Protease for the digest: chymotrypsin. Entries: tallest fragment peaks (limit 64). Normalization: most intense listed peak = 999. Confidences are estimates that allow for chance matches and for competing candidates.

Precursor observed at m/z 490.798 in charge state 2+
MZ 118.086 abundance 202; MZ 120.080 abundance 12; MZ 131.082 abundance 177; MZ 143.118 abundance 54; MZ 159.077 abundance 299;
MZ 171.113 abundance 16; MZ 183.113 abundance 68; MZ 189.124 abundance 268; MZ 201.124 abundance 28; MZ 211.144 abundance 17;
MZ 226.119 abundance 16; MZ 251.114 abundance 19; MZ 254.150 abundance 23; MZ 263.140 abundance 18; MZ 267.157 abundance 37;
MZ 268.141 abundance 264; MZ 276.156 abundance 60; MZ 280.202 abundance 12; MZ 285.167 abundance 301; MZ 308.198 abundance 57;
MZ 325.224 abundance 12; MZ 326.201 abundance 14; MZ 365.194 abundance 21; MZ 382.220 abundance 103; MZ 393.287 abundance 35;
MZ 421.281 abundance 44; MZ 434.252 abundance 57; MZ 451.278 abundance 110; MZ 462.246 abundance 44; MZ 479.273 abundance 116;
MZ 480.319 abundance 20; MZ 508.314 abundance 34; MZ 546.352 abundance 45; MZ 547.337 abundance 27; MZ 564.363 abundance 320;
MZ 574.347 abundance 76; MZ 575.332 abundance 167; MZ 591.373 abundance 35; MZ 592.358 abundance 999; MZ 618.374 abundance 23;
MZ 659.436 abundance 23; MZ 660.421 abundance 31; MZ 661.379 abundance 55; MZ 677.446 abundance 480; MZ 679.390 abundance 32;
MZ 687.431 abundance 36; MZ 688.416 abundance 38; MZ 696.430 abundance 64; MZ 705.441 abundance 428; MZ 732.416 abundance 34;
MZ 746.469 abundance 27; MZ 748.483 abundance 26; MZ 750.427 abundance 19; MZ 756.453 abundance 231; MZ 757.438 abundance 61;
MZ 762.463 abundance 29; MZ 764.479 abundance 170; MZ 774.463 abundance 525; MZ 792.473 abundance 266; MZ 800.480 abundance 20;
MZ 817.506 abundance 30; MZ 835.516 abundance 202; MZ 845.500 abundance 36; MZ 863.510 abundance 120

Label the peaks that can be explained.
118.09 y1
189.12 y2
276.16 y3
696.43 y7
285.17 b2
382.22 b3
479.27 b4
592.36 b5
705.44 b6
792.47 b7
863.51 b8
171.11 y2-H2O
267.16 b2-H2O
268.14 b2-NH3
365.19 b3-NH3
462.25 b4-NH3
574.35 b5-H2O
575.33 b5-NH3
687.43 b6-H2O
688.42 b6-NH3
774.46 b7-H2O
845.50 b8-H2O
451.28 a4
564.36 a5
677.45 a6
764.48 a7
835.52 a8
131.08 SA-CO internal
159.08 SA internal
183.11 IS-H2O internal
201.12 IS internal
211.14 PL internal
308.20 PPL internal
421.28 PPLI internal
508.31 PPLIS internal

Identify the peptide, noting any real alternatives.
QRPPLISAV
Confidence in the match: confident, 99%

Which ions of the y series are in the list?
y1, y2, y3 and y7.

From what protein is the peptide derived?
Putative H/ACA ribonucleoprotein complex subunit 4 (dkc-1, O17919), residues 170 to 178.